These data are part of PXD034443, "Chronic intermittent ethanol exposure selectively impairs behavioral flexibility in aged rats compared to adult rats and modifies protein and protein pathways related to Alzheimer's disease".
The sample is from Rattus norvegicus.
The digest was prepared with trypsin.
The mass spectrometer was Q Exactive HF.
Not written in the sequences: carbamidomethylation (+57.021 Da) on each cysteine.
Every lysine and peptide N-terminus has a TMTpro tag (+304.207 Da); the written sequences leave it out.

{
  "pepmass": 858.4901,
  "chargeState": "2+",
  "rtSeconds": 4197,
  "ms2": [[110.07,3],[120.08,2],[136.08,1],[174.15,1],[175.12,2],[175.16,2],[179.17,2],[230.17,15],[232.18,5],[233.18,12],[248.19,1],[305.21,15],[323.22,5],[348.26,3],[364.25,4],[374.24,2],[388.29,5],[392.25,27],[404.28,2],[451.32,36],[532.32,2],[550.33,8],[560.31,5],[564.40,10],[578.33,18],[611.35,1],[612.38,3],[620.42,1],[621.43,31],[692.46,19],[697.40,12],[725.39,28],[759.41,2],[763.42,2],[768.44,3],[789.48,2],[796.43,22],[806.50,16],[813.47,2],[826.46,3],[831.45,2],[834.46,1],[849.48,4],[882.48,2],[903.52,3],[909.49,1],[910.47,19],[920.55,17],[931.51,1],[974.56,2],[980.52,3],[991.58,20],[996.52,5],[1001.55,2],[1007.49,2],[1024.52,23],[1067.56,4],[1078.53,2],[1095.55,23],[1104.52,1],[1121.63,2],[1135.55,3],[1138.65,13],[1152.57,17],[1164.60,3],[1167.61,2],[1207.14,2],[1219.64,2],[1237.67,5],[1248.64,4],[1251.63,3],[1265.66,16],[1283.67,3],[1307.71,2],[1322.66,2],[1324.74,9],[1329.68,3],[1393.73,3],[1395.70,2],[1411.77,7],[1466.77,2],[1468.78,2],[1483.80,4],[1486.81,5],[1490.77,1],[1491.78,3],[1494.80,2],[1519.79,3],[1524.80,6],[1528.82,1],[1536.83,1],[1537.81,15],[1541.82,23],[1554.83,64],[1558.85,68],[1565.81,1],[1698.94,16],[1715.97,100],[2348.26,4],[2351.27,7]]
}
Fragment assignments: 120.08 -> imm. F | 305.21 -> whole tag | 364.25 -> a1 | 392.25 -> b1 | 451.32 -> y1 | 550.33 -> a2 | 560.31 -> b2-H2O | 564.40 -> y2 | 578.33 -> b2 | 621.43 -> y3 | 692.46 -> y4 | 697.40 -> a3 | 725.39 -> b3 | 768.44 -> a4 | 789.48 -> y5-NH3 | 796.43 -> b4 | 806.50 -> y5 | 849.48 -> prec-H2O++ | 882.48 -> a5 | 903.52 -> y6-NH3 | 910.47 -> b5 | 920.55 -> y6 | 974.56 -> y7-NH3 | 991.58 -> y7 | 996.52 -> a6 | 1007.49 -> b6-NH3 | 1024.52 -> b6 | 1067.56 -> a7 | 1078.53 -> b7-NH3 | 1095.55 -> b7 | 1121.63 -> y8-NH3 | 1135.55 -> b8-NH3 | 1138.65 -> y8 | 1152.57 -> b8 | 1237.67 -> a9 | 1248.64 -> b9-NH3 | 1265.66 -> b9 | 1307.71 -> y9-NH3 | 1324.74 -> y9 | 1715.97 -> prec
Suggested sequence: SWFANNAGLK [99%]
Formula: C67[13C]14H124N16[15N]4O20; Precursor mass error: +0.3 ppm; Share of listed intensity explained: 61%; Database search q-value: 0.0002; Order not fixed by the main ion series: none